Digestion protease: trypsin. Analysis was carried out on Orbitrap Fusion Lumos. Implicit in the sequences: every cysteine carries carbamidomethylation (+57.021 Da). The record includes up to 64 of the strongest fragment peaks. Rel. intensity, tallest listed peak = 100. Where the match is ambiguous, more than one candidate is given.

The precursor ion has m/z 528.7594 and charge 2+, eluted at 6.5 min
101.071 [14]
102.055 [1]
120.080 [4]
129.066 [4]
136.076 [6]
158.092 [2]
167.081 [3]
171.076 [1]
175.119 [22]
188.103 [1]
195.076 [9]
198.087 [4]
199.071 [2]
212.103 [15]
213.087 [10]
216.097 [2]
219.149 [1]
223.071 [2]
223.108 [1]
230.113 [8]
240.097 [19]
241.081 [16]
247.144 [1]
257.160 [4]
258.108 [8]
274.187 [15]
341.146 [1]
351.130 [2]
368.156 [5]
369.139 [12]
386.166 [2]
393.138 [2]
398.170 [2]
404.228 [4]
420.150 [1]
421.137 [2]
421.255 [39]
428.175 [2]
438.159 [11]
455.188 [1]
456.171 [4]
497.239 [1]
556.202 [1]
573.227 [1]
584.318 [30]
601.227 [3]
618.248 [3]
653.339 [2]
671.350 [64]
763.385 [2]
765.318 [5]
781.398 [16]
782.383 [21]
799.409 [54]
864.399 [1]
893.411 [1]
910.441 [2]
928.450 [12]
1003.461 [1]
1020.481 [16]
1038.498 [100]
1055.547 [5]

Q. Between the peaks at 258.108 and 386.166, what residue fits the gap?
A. A residue mass of 128.059, that of glutamine (Q), matches the observed gap of 128.058.

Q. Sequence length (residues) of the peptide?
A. 8 residues.

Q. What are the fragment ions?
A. y1 +R (175.12), y2 +V (274.19), y3 +F (421.26), y4 +Y (584.32), y5 +S (671.35), y6 +Q (799.41), y7 +E (928.45), b2 +QE (258.11), b3 +Q (386.17), y1-NH3 (158.09), y2-NH3 (257.16), y3-NH3 (404.23), y5-H2O (653.34), y6-H2O (781.40), y6-NH3 (782.38), y7-H2O (910.44), b2-H2O (240.10), b2-NH3 (241.08), b3-H2O (368.16), b3-NH3 (369.14), b4-H2O (455.19), b4-NH3 (456.17), b5-H2O (618.25), b6-H2O (765.32), a1 (101.07), a2 (230.11), int. QS-CO (188.10), int. QS-H2O (198.09), int. QS (216.10), int. FV-CO (219.15), int. FV (247.14), int. SYF (398.17), int. SYFV (497.24), immonium E (102.06), immonium F (120.08), immonium Y (136.08)

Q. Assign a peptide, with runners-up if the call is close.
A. {"QEQSYFVR": "99%"}

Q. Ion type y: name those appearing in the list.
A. y1, y2, y3, y4, y5, y6 and y7.

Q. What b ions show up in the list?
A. b2 and b3.

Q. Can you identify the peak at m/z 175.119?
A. The peak at m/z 175.119 is the ion y1, which here means the last residue (R), charge 1+.

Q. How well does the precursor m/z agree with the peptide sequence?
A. m/z calculated: 528.7591. Resulting error: +0.6 ppm.